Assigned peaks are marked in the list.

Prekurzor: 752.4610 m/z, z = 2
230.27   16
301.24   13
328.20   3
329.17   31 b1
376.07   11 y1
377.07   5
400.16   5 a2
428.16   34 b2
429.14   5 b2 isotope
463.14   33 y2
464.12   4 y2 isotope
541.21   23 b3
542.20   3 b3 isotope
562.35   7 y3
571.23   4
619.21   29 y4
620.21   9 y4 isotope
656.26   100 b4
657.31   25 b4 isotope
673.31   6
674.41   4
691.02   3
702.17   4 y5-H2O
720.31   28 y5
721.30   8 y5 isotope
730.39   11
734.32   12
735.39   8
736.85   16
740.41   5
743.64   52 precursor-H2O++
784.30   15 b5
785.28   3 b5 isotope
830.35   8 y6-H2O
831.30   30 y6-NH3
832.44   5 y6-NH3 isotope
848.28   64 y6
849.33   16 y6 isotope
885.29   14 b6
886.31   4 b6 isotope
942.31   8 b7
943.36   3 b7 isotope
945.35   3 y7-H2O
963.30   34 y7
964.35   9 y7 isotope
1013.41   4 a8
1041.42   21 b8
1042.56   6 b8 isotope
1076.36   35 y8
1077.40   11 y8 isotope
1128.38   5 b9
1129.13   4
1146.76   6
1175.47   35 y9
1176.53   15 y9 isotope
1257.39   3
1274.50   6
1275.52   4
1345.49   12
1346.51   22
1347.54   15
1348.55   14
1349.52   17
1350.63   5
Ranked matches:
1) [+229.1629]-VVLDQTGVSK[+229.1629], probability 0.99
PTMs: a TMT 6/10/11-plex tag on the N-terminus and a TMT 6/10/11-plex tag on K10
Molecular formula: C61[13C]8H120N14[15N]2O20
Calculated monoisotopic mass: 1502.9074 Da
Precursor mass error: +0.0 ppm
Share of listed intensity explained: 78%
Taxon: Homo sapiens

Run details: Organism of origin: Homo sapiens. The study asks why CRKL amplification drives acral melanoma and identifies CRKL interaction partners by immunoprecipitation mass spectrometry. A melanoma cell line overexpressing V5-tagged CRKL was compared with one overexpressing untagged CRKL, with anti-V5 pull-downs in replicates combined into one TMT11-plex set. Peptides were produced with trypsin as the protease. Note that the data were acquired on Orbitrap Fusion Lumos with CID fragmentation. Fragment masses are of low resolution, good to about 0.5 m/z.